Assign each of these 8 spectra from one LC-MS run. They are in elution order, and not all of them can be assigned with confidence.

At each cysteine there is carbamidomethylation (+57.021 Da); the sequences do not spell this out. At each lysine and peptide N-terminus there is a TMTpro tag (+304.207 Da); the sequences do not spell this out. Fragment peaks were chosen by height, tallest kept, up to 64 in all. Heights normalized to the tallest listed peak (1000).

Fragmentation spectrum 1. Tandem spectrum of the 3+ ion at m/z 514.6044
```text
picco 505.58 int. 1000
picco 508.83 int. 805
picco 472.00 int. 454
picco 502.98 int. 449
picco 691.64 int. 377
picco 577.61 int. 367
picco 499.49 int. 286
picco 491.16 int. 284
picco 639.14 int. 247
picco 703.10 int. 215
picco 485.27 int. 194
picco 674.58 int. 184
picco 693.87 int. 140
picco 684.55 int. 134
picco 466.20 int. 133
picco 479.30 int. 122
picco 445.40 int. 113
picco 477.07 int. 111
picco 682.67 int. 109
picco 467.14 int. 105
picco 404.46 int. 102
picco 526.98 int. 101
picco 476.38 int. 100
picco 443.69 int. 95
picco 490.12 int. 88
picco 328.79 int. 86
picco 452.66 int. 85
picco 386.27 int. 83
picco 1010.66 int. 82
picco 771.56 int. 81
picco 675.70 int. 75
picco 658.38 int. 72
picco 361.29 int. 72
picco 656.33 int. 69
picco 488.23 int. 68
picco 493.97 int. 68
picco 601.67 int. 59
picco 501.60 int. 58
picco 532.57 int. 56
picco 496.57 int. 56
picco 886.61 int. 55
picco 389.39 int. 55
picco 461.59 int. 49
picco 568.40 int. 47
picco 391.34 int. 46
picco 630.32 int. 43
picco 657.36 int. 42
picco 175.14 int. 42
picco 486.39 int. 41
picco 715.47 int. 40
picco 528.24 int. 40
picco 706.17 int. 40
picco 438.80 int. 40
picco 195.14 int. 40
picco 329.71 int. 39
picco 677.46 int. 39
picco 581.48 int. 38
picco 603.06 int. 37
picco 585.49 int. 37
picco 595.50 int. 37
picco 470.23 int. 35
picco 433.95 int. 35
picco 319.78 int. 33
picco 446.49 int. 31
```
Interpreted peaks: 175.14 = y1, 328.79 = y6++, 386.27 = y7++, 391.34 = y3, 404.46 = b1, 443.69 = b6++, 479.30 = b7++, 505.58 = y10++, 508.83 = p-H2O+++, 528.24 = y4, 656.33 = y6, 658.38 = b4, 684.55 = b11++, 771.56 = b5, 886.61 = b6, 1010.66 = y10
Putative peptide: VQS[-18.0106]GLDAGHSER
Estimated probability: 85%
Alternatives: something else (confidence 15%)
PTMs: dehydration on S3
Cleavages seen: 9 of 11
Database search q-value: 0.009
Species: Mus musculus

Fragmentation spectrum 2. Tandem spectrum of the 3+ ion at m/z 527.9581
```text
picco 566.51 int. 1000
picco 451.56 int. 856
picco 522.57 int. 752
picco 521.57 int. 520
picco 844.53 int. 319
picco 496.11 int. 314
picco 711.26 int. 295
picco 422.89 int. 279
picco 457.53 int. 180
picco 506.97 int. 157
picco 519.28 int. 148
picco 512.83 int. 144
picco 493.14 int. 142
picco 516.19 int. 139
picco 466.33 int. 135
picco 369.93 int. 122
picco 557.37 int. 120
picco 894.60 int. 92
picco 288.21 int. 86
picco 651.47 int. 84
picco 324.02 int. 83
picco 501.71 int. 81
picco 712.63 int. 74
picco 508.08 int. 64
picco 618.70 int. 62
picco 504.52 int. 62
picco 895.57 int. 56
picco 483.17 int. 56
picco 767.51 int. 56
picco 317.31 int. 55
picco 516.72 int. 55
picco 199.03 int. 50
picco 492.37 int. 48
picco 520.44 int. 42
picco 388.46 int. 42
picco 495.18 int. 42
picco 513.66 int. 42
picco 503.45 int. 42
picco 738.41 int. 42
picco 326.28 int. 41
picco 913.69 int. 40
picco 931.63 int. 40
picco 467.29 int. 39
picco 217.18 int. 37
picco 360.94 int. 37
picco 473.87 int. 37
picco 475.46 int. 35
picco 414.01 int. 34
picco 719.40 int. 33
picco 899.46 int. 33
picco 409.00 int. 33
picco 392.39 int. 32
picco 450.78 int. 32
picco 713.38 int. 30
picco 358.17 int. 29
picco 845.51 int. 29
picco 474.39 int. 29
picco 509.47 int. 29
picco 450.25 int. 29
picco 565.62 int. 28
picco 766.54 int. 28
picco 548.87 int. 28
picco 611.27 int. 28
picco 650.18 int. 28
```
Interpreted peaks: 369.93 = y4++, 392.39 = b1, 422.89 = b5++, 451.56 = y1, 457.53 = b6-H2O++, 466.33 = b6++, 483.17 = y6++, 503.45 = b2-H2O, 521.57 = b2, 522.57 = y2, 557.37 = b8-H2O++, 566.51 = b8++, 651.47 = y3, 844.53 = b5, 845.51 = b5 13C, 931.63 = b6
Putative peptide: SEPPESEAK
Estimated probability: 99%
PTMs: only the fixed ones
Cleavages seen: 7 of 8
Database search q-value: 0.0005
Species: Mus musculus

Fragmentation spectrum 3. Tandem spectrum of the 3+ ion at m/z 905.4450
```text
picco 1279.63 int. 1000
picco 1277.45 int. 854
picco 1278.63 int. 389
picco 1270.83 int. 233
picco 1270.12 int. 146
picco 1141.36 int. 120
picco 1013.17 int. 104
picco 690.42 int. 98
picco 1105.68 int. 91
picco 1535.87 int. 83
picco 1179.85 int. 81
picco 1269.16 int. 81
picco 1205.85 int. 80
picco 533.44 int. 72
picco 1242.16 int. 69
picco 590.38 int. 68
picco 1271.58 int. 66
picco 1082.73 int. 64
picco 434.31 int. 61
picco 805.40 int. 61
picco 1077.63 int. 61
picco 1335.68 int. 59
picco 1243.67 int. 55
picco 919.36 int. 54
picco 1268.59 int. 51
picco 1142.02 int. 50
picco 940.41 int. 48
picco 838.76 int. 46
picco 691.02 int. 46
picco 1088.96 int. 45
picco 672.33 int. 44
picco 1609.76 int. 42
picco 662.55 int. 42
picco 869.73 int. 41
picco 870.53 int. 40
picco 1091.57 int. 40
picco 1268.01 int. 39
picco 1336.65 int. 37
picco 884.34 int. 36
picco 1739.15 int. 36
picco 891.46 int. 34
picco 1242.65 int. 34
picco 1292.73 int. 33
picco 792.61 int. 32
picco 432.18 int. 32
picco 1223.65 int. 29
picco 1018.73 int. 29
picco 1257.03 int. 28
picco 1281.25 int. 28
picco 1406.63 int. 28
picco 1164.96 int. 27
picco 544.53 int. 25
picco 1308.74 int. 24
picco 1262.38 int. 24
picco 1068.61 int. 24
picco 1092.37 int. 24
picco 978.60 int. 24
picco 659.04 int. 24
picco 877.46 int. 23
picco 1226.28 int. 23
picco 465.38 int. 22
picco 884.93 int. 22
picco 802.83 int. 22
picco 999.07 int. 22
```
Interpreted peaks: 432.18 = y3, 690.42 = b10++, 1141.36 = b19++, 1609.76 = b12
Putative peptide: QEVSGTEQDTETEVSLVSGQ[+0.9840]QR as its M+2 isotope
Estimated probability: 25%
Alternatives: QEVSGTEQDTETEVSLVSGQQ[+0.9840]R as its M+2 isotope (confidence 15%); ERDGQNSSQSSPRSFSQEVQR as its M+1 isotope (confidence 10%); something else (confidence 50%)

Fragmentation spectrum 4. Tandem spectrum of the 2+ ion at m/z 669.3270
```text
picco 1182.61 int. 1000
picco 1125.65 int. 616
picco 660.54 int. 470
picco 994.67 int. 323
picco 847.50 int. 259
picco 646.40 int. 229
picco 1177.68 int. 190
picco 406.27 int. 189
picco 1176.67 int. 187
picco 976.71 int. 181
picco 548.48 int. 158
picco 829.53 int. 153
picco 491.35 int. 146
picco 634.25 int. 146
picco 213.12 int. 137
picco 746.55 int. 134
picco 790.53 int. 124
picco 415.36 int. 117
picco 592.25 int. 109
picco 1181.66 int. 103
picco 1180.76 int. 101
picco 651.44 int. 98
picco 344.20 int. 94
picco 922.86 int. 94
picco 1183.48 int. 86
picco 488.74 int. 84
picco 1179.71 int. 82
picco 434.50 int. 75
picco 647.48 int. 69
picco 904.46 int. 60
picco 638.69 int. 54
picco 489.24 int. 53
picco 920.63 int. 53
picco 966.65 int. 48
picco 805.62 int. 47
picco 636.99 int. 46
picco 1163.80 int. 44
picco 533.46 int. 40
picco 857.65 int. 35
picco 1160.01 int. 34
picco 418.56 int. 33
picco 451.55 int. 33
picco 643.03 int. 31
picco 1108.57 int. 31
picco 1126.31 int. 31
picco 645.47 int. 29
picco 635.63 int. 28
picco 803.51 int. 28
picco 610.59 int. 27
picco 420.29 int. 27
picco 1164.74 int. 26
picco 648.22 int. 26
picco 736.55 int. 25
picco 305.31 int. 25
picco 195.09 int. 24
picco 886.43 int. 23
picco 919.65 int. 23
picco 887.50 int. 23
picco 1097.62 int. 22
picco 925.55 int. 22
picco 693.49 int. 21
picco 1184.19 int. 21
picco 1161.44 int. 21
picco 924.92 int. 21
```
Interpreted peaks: 195.09 = y2-H2O, 213.12 = y2, 344.20 = y3, 406.27 = a1, 434.50 = b1, 491.35 = y4, 548.48 = b2, 592.25 = y5, 645.47 = b3, 660.54 = p-H2O++, 693.49 = y6, 746.55 = b4, 790.53 = y7, 829.53 = b5-H2O, 847.50 = b5, 886.43 = y8-H2O, 904.46 = y8, 966.65 = a6, 976.71 = b6-H2O, 994.67 = b6, 1097.62 = a7, 1108.57 = b7-NH3, 1125.65 = b7, 1182.61 = b8, 1183.48 = b8 13C
Putative peptide: ENPTTFMGH
Estimated probability: 99%
PTMs: only the fixed ones
Cleavages seen: 8 of 8
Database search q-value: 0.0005
Species: Mus musculus

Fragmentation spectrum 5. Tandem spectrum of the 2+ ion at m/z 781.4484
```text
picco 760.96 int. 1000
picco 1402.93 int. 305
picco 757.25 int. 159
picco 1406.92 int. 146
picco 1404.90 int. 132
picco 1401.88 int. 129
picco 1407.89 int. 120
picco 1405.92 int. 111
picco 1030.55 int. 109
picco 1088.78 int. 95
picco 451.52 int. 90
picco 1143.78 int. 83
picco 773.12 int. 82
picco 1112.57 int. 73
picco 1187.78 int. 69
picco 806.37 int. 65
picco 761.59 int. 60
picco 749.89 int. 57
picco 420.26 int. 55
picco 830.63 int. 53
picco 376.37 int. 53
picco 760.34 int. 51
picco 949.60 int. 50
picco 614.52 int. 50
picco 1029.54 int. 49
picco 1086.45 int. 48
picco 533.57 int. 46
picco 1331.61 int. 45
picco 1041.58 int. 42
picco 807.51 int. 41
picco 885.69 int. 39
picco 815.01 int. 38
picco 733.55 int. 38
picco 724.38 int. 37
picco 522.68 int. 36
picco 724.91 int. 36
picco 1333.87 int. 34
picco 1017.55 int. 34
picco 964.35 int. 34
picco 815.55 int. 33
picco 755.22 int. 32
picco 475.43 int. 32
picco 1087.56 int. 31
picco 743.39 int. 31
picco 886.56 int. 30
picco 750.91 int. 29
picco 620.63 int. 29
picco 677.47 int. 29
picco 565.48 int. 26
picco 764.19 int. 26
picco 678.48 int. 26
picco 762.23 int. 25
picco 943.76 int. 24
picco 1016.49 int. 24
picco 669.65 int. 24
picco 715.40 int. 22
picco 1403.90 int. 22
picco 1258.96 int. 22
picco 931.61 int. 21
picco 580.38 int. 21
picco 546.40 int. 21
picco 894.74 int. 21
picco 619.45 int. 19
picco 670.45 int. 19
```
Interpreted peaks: 376.37 = b1, 451.52 = y1, 475.43 = b2, 546.40 = b3, 669.65 = y3, 677.47 = b4, 885.69 = y5, 1016.49 = y6
Putative peptide: AVAMESFAK
Estimated probability: 90%
PTMs: only the fixed ones
Cleavages seen: 6 of 8
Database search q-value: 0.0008
Species: Mus musculus

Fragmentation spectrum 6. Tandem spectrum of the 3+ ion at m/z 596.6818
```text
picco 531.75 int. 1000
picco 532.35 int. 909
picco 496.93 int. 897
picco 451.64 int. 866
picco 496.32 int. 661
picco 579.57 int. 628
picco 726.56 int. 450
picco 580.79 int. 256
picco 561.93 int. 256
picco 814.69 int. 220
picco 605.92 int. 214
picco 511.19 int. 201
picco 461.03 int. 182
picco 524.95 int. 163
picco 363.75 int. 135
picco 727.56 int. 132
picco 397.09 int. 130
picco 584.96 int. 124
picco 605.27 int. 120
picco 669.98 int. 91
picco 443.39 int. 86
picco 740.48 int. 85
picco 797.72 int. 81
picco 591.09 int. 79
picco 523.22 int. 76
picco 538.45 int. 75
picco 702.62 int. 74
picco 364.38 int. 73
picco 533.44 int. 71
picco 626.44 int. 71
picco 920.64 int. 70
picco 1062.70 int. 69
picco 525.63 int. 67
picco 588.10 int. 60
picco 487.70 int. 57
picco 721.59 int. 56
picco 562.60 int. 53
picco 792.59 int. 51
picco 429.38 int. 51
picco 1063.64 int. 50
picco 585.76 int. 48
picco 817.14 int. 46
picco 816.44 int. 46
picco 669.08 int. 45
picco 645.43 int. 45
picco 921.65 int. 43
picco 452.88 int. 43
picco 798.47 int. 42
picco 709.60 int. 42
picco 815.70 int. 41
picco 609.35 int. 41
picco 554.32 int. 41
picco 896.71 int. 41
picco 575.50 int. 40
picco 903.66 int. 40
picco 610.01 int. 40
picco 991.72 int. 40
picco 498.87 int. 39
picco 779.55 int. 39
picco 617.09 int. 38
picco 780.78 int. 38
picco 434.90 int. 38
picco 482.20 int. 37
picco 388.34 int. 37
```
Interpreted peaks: 363.75 = y3++, 397.09 = b5++, 434.90 = y5++, 451.64 = y1, 461.03 = b6++, 496.32 = b7++, 531.75 = b8++, 579.57 = y2, 669.08 = y10++, 721.59 = b4, 726.56 = y3, 727.56 = y3 13C, 792.59 = b5, 797.72 = y4, 920.64 = b6, 921.65 = b6 13C, 991.72 = b7, 1062.70 = b8, 1063.64 = b8 13C
Putative peptide: FTPAAQAAFQK
Estimated probability: 99%
PTMs: only the fixed ones
Cleavages seen: 8 of 10
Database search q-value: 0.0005

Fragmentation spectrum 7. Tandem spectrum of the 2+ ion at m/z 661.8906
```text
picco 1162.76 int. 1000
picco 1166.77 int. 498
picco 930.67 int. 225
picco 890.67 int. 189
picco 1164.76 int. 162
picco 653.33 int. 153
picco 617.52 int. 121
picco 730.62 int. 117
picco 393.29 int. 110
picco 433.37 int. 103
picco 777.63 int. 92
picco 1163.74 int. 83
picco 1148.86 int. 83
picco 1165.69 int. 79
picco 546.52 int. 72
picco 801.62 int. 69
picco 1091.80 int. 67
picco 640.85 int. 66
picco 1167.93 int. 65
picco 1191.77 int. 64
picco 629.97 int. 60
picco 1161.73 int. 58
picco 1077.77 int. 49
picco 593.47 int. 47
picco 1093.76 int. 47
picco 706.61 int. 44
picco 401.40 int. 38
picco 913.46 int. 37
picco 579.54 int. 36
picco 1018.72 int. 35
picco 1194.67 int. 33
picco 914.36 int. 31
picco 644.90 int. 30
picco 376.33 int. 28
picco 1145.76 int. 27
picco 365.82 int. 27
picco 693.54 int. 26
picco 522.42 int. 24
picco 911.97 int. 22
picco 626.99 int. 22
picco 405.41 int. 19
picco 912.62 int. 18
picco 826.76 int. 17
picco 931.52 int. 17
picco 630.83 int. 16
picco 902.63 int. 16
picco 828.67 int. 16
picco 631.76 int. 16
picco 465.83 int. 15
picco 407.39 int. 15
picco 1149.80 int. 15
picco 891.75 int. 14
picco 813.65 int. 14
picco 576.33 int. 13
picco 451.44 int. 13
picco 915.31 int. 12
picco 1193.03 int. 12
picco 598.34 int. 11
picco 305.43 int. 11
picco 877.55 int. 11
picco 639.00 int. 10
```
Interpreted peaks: 376.33 = y3-NH3, 393.29 = y3, 433.37 = b1, 522.42 = y4, 546.52 = b2, 593.47 = y5, 617.52 = b3, 653.33 = p-H2O++, 706.61 = y6, 730.62 = b4, 777.63 = y7, 801.62 = b5, 890.67 = y8, 891.75 = y8 13C, 930.67 = b6, 931.52 = b6 13C, 1077.77 = b7, 1148.86 = b8, 1149.80 = b8 13C
Putative peptide: QLAIAEFAR
Estimated probability: 99%
PTMs: only the fixed ones
Cleavages seen: 8 of 8
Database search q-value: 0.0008
Species: Mus musculus

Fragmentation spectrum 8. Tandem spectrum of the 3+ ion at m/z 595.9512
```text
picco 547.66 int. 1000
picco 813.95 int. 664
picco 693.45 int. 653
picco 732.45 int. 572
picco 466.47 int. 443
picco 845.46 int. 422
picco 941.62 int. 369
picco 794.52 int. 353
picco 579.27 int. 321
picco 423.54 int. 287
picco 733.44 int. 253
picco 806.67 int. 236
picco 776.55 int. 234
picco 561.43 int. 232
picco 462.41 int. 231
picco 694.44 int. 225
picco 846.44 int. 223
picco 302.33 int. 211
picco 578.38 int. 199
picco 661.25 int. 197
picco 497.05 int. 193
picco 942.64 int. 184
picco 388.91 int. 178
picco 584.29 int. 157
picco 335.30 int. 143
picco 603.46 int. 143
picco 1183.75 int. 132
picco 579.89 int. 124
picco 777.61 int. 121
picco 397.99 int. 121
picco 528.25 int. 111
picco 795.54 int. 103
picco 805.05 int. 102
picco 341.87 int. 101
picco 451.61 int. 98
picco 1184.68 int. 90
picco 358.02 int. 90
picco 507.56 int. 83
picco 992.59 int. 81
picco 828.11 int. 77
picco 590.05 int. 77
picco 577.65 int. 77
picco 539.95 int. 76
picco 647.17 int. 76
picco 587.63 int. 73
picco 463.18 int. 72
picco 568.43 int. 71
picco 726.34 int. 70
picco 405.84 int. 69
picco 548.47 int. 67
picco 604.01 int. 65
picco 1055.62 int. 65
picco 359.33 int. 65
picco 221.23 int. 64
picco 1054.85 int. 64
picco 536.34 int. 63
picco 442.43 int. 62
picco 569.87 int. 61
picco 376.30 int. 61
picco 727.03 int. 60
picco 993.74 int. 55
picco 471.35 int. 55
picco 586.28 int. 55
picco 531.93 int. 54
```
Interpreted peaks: 302.33 = y4++, 335.30 = y2, 376.30 = b1, 423.54 = y6++, 462.41 = b6-H2O++, 466.47 = y3, 497.05 = y7++, 528.25 = b7++, 547.66 = y8++, 578.38 = b3, 586.28 = y4-NH3, 590.05 = p-H2O+++, 603.46 = y4, 661.25 = b9++, 693.45 = b4, 694.44 = b4 13C, 726.34 = b10++, 732.45 = y5, 733.44 = y5 13C, 776.55 = b5-H2O, 777.61 = b5-H2O 13C, 794.52 = b5, 795.54 = b5 13C, 806.67 = b11++, 845.46 = y6, 846.44 = y6 13C, 941.62 = b6, 942.64 = b6 13C, 992.59 = y7, 993.74 = y7 13C, 1183.75 = b8, 1184.68 = b8 13C
Putative peptide: AMADTFLEHMCR
Estimated probability: 99%
PTMs: only the fixed ones
Cleavages seen: 10 of 11
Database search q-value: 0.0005
Species: Mus musculus

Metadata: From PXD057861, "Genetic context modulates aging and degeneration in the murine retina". Species: Mus musculus. Proteomics part of a multi-omics study of retinal aging across nine genetically diverse mouse strains (C57BL/6J, 129S1/SvImJ, NZO/HlLtJ, WSB/EiJ, CAST/EiJ, PWK/PhJ, NOD/ShiLtJ, A/J, BALB/cJ) at 4, 12 and 18+ months in both sexes. Retinal samples were randomized into TMTpro 16-plex multiplexes with a pooled carrier channel, so each run mixes strains and ages. Proteins were digested with trypsin. Fragmentation by CID; spectra measured on Orbitrap Eclipse. Fragment masses are of low resolution, good to about 0.5 m/z.